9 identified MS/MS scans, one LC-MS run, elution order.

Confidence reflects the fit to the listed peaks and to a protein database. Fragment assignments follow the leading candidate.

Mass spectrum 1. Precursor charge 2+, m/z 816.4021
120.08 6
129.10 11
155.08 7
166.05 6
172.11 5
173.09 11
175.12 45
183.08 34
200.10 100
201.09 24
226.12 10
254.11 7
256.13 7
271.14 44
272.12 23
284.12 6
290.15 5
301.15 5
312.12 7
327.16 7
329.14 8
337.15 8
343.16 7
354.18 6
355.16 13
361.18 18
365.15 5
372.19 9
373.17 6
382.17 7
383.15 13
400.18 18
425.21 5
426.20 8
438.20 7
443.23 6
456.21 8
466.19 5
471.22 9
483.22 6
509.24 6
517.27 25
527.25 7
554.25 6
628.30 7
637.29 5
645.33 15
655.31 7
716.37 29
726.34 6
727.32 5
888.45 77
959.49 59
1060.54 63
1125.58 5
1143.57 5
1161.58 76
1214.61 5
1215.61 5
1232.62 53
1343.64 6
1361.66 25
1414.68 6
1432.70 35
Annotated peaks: 175.12 y(1) +R, 290.15 y(2) +D, 361.18 y(3) +A, 517.27 y(5) +GV, 645.33 y(6) +Q, 716.37 y(7) +A, 888.45 y(9) +AT, 959.49 y(10) +A, 1060.54 y(11) +T, 1161.58 y(12) +T, 1232.62 y(13) +A, 1361.66 y(14) +E, 1432.70 y(15) +A, 200.10 b(2) +AQ, 271.14 b(3) +A, 400.18 b(4) +E, 471.22 b(5) +A, 443.23 y(4)-NH3, 628.30 y(6)-NH3, 1143.57 y(12)-H2O, 1214.61 y(13)-H2O, 1215.61 y(13)-NH3, 1343.64 y(14)-H2O, 1414.68 y(15)-H2O, 183.08 b(2)-NH3, 254.11 b(3)-NH3, 382.17 b(4)-H2O, 383.15 b(4)-NH3, 554.25 b(6)-H2O, 655.31 b(7)-H2O, 726.34 b(8)-H2O, 727.32 b(8)-NH3, 172.11 a(2), 372.19 a(4), 155.08 internal AT-H2O, 173.09 internal AT, 201.09 internal AE, 272.12 internal AEA, 301.15 internal TAQ, 329.14 internal QAE, 343.16 internal GVAD, 373.17 internal AEAT
Top candidate: AQAEATTAATAQGVADR - high, 99%
Share of listed intensity explained: 86%
Stretches of unproven order: A1-Q2, A9-T10, G13-V14

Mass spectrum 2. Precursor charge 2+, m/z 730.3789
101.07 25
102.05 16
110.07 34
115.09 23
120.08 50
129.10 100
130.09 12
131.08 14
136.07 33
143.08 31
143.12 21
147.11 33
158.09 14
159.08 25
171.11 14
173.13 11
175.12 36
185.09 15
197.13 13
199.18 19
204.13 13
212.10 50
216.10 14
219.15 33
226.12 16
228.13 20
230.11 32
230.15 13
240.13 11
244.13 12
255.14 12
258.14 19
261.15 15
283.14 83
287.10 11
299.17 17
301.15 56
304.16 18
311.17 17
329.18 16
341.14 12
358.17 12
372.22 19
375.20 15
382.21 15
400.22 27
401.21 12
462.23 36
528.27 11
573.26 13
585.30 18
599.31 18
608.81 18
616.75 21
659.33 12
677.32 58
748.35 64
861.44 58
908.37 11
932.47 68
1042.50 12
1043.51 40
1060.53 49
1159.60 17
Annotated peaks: 147.11 y(1) +K, 261.15 y(2) +N, 375.20 y(3) +N, 462.23 y(4) +S, 677.32 y(6) +SQ, 748.35 y(7) +A, 861.44 y(8) +L, 932.47 y(9) +A, 1060.53 y(10) +Q, 1159.60 y(11) +V, 659.33 y(13) 2+ +SA, 143.08 b(2) +AA, 230.11 b(3) +S, 301.15 b(4) +A, 400.22 b(5) +V, 528.27 b(6) +Q, 599.31 b(7) +A, 129.10 y(1)-H2O, 130.09 y(1)-NH3, 244.13 y(2)-NH3, 358.17 y(3)-NH3, 573.26 y(5)-NH3, 1043.51 y(10)-NH3, 212.10 b(3)-H2O, 283.14 b(4)-H2O, 382.21 b(5)-H2O, 115.09 a(2), 372.22 a(5), 131.08 internal AS-CO, 143.12 internal AV-CO, 159.08 internal AS, 171.11 internal AV, 216.10 internal SQ, 228.13 internal VQ, 240.13 internal SAV-H2O, 258.14 internal SAV, 299.17 internal AVQ, 329.18 internal ASAV, 101.07 imm Q
Top candidate: AASAVQALASQSNNK - high, 99%
Share of listed intensity explained: 71%
Stretches of unproven order: S10-Q11

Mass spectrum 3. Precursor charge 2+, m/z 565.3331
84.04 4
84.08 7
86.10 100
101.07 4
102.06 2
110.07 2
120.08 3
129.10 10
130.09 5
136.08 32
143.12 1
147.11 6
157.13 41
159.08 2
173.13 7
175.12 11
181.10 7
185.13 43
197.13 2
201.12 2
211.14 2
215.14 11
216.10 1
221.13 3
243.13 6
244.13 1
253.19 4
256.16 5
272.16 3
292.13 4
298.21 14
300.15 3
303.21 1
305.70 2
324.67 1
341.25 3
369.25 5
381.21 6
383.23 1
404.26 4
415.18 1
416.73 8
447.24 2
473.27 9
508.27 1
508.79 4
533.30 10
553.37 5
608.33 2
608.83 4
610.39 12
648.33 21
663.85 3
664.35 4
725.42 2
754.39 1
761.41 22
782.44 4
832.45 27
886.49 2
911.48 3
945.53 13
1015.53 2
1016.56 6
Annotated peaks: 175.12 y(1) +R, 303.21 y(2) +K, 404.26 y(3) +T, 533.30 y(4) +E, 648.33 y(5) +D, 324.67 y(5) 2+, 761.41 y(6) +I, 381.21 y(6) 2+, 832.45 y(7) +A, 416.73 y(7) 2+, 945.53 y(8) +L, 473.27 y(8) 2+, 508.79 y(9) 2+ +A, 185.13 b(2) +LA, 298.21 b(3) +L, 369.25 b(4) +A, 157.13 a(2), 341.25 a(4), 256.16 internal ALA, 300.15 internal AID, 84.04 imm E-H2O, 84.08 imm K-NH3, 86.10 imm L/I, 102.06 imm E
Top candidate: LALAIDETKR - high, 99%
Share of listed intensity explained: 68%
Stretches of unproven order: none

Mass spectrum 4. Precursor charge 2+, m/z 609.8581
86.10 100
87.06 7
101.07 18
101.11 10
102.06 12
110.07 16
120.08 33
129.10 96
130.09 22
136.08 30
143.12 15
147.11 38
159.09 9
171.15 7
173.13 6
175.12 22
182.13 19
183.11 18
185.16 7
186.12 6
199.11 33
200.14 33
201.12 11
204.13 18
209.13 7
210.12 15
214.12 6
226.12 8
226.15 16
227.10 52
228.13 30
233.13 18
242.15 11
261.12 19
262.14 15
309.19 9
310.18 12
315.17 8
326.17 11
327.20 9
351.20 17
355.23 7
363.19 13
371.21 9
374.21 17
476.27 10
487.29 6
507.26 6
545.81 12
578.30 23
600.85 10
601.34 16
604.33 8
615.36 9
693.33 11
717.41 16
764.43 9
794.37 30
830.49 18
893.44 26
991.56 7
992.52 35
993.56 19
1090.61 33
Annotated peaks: 147.11 y(1) +K, 262.14 y(2) +D, 363.19 y(3) +T, 476.27 y(4) +L, 604.33 y(5) +Q, 717.41 y(6) +L, 830.49 y(7) +L, 993.56 y(8) +Y, 1090.61 y(9) +P, 545.81 y(9) 2+, 226.15 b(2) +KP, 129.10 y(1)-H2O, 130.09 y(1)-NH3, 209.13 b(2)-NH3, 371.21 b(3)-H2O, 101.11 a(1), 600.85 prec-H2O 2+, 601.34 prec-NH3 2+, 355.23 internal LLQ, 374.21 internal PYL, 487.29 internal PYLL, 86.10 imm L/I, 101.07 imm Q, 136.08 imm Y
Top candidate: KPYLLQLTDK - high, 99%
Share of listed intensity explained: 46%
Stretches of unproven order: none
Probably mixed in: PEVQSVQVFGK [z=2] - 204.13 y(2), 227.10 b(2), 326.17 b(3), 351.20 y(3), 764.43 y(7), 991.56 y(9)

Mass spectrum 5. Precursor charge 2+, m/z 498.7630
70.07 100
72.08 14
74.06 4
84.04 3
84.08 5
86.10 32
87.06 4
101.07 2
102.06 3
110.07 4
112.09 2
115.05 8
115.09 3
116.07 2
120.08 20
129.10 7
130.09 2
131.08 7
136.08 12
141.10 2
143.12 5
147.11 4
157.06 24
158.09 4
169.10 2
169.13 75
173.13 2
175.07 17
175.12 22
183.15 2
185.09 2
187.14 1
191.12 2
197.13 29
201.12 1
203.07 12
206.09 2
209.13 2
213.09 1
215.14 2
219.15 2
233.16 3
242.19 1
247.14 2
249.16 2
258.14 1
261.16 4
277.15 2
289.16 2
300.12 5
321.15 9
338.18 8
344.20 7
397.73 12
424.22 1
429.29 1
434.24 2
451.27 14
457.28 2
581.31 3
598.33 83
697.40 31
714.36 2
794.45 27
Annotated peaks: 175.12 y(1) +R, 338.18 y(2) +Y, 451.27 y(3) +L, 598.33 y(4) +F, 697.40 y(5) +V, 794.45 y(6) +P, 397.73 y(6) 2+, 203.07 b(2) +SD, 300.12 b(3) +P, 158.09 y(1)-NH3, 321.15 y(2)-NH3, 434.24 y(3)-NH3, 581.31 y(4)-NH3, 175.07 a(2), 169.13 internal PV-CO, 185.09 internal DP-CO, 197.13 internal PV, 213.09 internal DP, 219.15 internal VF-CO, 233.16 internal FL-CO, 247.14 internal VF, 249.16 internal LY-CO, 261.16 internal FL, 277.15 internal LY, 344.20 internal PVF, 424.22 internal FLY, 457.28 internal PVFL, 70.07 imm P, 72.08 imm V, 86.10 imm L/I, 112.09 imm R-NH3, 120.08 imm F, 136.08 imm Y
Top candidate: SDPVFLYR - high, 99%
Share of listed intensity explained: 84%
Stretches of unproven order: S1-D2

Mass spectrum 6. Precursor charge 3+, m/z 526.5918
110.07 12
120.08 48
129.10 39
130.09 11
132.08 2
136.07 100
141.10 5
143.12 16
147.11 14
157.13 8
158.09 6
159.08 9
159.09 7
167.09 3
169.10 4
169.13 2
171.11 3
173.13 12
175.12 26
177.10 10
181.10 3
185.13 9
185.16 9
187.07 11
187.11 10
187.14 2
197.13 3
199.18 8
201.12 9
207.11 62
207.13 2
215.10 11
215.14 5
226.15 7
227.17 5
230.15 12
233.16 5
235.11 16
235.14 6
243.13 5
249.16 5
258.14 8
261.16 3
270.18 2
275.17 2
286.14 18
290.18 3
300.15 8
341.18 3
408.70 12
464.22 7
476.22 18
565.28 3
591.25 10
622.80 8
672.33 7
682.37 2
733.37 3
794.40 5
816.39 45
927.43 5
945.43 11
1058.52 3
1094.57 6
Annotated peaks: 175.12 y(1) +R, 476.22 y(3) +WD, 591.25 y(4) +D, 816.39 y(6) +PK, 408.70 y(6) 2+, 945.43 y(7) +E, 1058.52 y(8) +L, 565.28 y(9) 2+ +A, 622.80 y(10) 2+ +D, 672.33 y(11) 2+ +V, 235.11 b(2) +AY, 158.09 y(1)-NH3, 927.43 y(7)-H2O, 464.22 y(7)-H2O 2+, 207.11 a(2), 157.13 internal AL-CO, 159.08 internal DA-CO, 185.13 internal AL, 187.07 internal DA, 187.11 internal VD-CO, 215.10 internal VD, 215.14 internal LE-CO, 226.15 internal PK, 243.13 internal LE, 286.14 internal VDA, 300.15 internal DAL, 341.18 internal PKD, 136.07 imm Y, 159.09 imm W
Top candidate: AYVDALEPKDWDR - high, 99%
Share of listed intensity explained: 61%
Stretches of unproven order: A1-Y2, P8-K9, W11-D12

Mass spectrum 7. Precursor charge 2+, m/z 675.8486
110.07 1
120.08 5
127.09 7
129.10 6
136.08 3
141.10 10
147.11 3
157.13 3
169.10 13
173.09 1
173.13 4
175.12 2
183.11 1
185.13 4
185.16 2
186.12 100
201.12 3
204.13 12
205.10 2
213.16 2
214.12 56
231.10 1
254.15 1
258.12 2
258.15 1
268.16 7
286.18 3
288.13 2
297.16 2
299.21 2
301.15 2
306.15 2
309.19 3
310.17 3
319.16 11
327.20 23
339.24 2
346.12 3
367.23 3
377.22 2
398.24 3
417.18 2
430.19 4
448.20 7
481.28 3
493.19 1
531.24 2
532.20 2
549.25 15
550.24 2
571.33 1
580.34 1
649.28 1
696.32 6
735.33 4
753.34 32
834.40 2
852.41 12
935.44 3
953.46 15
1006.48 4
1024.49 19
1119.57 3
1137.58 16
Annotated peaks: 147.11 y(1) +K, 204.13 y(2) +G, 319.16 y(3) +D, 448.20 y(4) +E, 549.25 y(5) +T, 696.32 y(6) +F, 753.34 y(7) +G, 852.41 y(8) +V, 953.46 y(9) +T, 1024.49 y(10) +A, 1137.58 y(11) +L, 214.12 b(2) +NV, 327.20 b(3) +L, 398.24 b(4) +A, 129.10 y(1)-H2O, 301.15 y(3)-H2O, 430.19 y(4)-H2O, 531.24 y(5)-H2O, 735.33 y(7)-H2O, 834.40 y(8)-H2O, 935.44 y(9)-H2O, 1006.48 y(10)-H2O, 1119.57 y(11)-H2O, 309.19 b(3)-H2O, 310.17 b(3)-NH3, 481.28 b(5)-H2O, 580.34 b(6)-H2O, 186.12 a(2), 299.21 a(3), 157.13 internal LA-CO, 173.09 internal AT, 173.13 internal TV-CO, 183.11 internal TV-H2O, 185.13 internal LA, 185.16 internal VL-CO, 201.12 internal TV, 205.10 internal GF, 213.16 internal VL, 231.10 internal TE, 258.15 internal TVG, 268.16 internal LAT-H2O, 286.18 internal LAT, 288.13 internal GFT-H2O, 306.15 internal GFT, 346.12 internal TED, 493.19 internal FTED, 120.08 imm F
Top candidate: NVLATVGFTEDGK - high, 99%
Share of listed intensity explained: 89%
Stretches of unproven order: N1-V2

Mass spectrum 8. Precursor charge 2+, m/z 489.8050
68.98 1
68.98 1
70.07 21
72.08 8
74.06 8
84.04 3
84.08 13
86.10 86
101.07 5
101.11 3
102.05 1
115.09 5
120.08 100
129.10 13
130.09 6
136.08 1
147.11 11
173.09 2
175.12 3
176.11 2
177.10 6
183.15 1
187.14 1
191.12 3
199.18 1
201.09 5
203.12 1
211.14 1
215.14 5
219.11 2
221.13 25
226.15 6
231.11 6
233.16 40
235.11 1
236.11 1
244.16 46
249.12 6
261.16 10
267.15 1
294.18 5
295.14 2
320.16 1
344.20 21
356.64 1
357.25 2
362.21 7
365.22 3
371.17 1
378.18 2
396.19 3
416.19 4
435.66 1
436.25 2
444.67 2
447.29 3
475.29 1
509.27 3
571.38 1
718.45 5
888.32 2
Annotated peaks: 147.11 y(1) +K, 244.16 y(2) +P, 357.25 y(3) +I, 571.38 y(5) +TL, 718.45 y(6) +F, 261.16 b(2) +LF, 509.27 b(4) +FT, 129.10 y(1)-H2O, 130.09 y(1)-NH3, 226.15 y(2)-H2O, 233.16 a(2), 183.15 internal IP-CO, 187.14 internal TL-CO, 211.14 internal IP, 215.14 internal TL, 221.13 internal FT-CO, 231.11 internal FT-H2O, 249.12 internal FT, 267.15 internal FF-CO, 295.14 internal FF, 344.20 internal FTL-H2O, 362.21 internal FTL, 378.18 internal FFT-H2O, 396.19 internal FFT, 475.29 internal FTLI, 70.07 imm P, 74.06 imm T, 84.08 imm K-NH3, 86.10 imm L/I, 101.11 imm K, 120.08 imm F
Top candidate: LFFTLIPK - high, 99%
Share of listed intensity explained: 85%
Stretches of unproven order: L1-F2

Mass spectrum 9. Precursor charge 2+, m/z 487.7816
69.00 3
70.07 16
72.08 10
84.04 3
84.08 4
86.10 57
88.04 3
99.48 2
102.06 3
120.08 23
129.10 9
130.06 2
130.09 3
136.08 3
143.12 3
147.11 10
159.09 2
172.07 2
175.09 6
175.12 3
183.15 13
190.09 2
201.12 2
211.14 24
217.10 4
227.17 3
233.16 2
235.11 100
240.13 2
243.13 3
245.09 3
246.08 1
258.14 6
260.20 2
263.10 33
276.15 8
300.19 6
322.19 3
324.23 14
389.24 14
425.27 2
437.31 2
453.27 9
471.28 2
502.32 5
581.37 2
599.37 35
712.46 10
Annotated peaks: 147.11 y(1) +K, 276.15 y(2) +E, 389.24 y(3) +L, 502.32 y(4) +L, 599.37 y(5) +P, 300.19 y(5) 2+, 712.46 y(6) +L, 263.10 b(2) +DF, 129.10 y(1)-H2O, 130.09 y(1)-NH3, 258.14 y(2)-H2O, 581.37 y(5)-H2O, 245.09 b(2)-H2O, 88.04 a(1), 235.11 a(2), 183.15 internal LP-CO, 211.14 internal LP, 227.17 internal LL, 243.13 internal LE, 324.23 internal LPL, 437.31 internal LPLL, 453.27 internal PLLE, 70.07 imm P, 84.04 imm E-H2O, 84.08 imm K-NH3, 86.10 imm L/I, 102.06 imm E, 120.08 imm F
Top candidate: DFLPLLEK - high, 99%
Share of listed intensity explained: 88%
Stretches of unproven order: D1-F2

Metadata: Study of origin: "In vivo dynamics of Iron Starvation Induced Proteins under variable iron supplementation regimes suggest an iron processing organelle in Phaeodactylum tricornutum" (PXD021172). The sample was sourced from Phaeodactylum tricornutum. Sample details: material: cells. Digestion was done with trypsin. Instrument = Q Exactive Plus.